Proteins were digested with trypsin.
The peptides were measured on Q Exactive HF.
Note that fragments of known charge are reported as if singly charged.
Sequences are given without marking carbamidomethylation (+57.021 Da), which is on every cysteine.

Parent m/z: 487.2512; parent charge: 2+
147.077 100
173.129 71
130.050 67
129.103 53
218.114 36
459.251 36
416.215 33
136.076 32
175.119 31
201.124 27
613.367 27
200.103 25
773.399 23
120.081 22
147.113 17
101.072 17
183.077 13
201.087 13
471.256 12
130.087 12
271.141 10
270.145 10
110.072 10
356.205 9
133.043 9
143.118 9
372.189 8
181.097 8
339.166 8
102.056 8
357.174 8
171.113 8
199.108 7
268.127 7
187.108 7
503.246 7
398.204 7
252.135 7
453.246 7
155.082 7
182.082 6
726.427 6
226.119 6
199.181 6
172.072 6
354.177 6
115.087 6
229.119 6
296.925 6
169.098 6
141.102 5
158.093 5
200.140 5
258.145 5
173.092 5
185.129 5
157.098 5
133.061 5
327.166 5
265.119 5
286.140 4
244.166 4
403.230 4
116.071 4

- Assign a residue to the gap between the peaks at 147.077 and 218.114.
  The match is alanine (A): gap 71.037, residue mass 71.037.

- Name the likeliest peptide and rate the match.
  TVGNVSPTAQ
How sure: 99%

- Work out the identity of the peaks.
  * 147.08 = y1
* 218.11 = y2
* 416.22 = y4
* 503.25 = y5
* 201.12 = b2
* 258.15 = b3
* 372.19 = b4
* 471.26 = b5
* 130.05 = y1-17
* 200.10 = y2-18
* 201.09 = y2-17
* 398.20 = y4-18
* 354.18 = b4-18
* 453.25 = b5-18
* 173.13 = a2
* 129.10 = int. VG-28
* 155.08 = int. TA-18
* 157.10 = int. VG
* 169.10 = int. VS-18
* 171.11 = int. PT-28
* 172.07 = int. GN
* 173.09 = int. TA
* 181.10 = int. PT-18
* 187.11 = int. VS
* 199.11 = int. PT
* 252.14 = int. PTA-18
* 270.15 = int. PTA
* 271.14 = int. VGN
* 286.14 = int. SPT
* 101.07 = Imm-Q